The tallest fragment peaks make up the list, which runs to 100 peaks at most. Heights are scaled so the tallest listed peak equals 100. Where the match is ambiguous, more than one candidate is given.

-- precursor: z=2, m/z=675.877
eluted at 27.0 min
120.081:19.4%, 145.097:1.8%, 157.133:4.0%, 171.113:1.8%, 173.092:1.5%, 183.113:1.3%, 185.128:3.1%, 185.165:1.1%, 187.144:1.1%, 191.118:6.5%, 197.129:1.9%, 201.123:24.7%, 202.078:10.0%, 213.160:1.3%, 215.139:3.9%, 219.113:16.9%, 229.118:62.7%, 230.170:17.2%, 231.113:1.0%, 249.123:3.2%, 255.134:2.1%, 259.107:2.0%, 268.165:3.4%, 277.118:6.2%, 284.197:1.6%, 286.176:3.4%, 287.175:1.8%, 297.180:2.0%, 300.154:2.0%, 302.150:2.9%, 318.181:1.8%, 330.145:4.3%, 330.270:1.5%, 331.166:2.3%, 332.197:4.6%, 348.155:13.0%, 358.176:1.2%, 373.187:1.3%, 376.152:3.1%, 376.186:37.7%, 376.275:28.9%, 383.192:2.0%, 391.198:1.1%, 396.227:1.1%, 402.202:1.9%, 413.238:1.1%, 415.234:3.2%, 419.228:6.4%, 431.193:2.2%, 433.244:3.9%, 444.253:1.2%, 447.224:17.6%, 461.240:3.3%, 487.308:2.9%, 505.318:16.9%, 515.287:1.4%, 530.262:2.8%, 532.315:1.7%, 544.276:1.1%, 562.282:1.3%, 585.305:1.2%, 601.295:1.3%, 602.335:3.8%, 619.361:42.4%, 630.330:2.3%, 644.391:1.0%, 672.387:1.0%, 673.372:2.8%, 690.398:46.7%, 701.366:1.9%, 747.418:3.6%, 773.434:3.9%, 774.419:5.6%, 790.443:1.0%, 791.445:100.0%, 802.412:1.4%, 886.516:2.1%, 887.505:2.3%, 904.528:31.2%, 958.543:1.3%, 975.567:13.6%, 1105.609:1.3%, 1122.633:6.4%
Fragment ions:
120.081 → imm. F
145.097 → internal-TA-CO
157.133 → internal-AI-CO
173.092 → internal-TA
185.128 → internal-AI
187.144 → internal-IT-CO
191.118 → internal-FA-CO
197.129 → internal-IT-H2O
201.123 → a2
215.139 → internal-IT
219.113 → internal-FA
229.118 → b2
230.170 → intact tag
249.123 → internal-EF-CO
259.107 → internal-EF-H2O
268.165 → internal-AIT-H2O
277.118 → internal-EF
286.176 → internal-AIT
330.145 → internal-EFA-H2O
332.197 → internal-FAI
348.155 → internal-EFA
358.176 → b3-H2O
376.186 → b3
376.275 → y1
396.227 → y5^2
419.228 → a4
433.244 → internal-FAIT
444.253 → y6-NH3^2
447.224 → b4
461.240 → internal-EFAI
487.308 → y2-H2O
505.318 → y2
602.335 → y3-NH3
619.361 → y3
672.387 → y4-H2O
673.372 → y4-NH3
690.398 → y4
773.434 → y5-H2O
774.419 → y5-NH3
791.445 → y5
886.516 → y6-H2O
887.505 → y6-NH3
904.528 → y6
958.543 → y7-NH3
975.567 → y7
1105.609 → y8-NH3
1122.633 → y8
Match: VEFAITANEK[+229.1629]
Probability: 99%
Could also be: n/a
Modifications: a TMT 6/10/11-plex tag on K10
Molecular formula: C58[13C]4H100N13[15N]O19
Explained intensity: 89%
Bond coverage: 8 of 9
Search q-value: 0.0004
Neutral mass: 1349.739 Da

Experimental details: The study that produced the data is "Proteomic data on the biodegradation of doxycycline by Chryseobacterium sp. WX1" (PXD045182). Sample origin: Chryseobacterium sp. P567. Experimental condition: strain: WX1; material: cells; time: 24 h; medium: doxycycline degradation medium. Proteolysis: trypsin. Fragmentation: HCD; instrument: Orbitrap Exploris 480.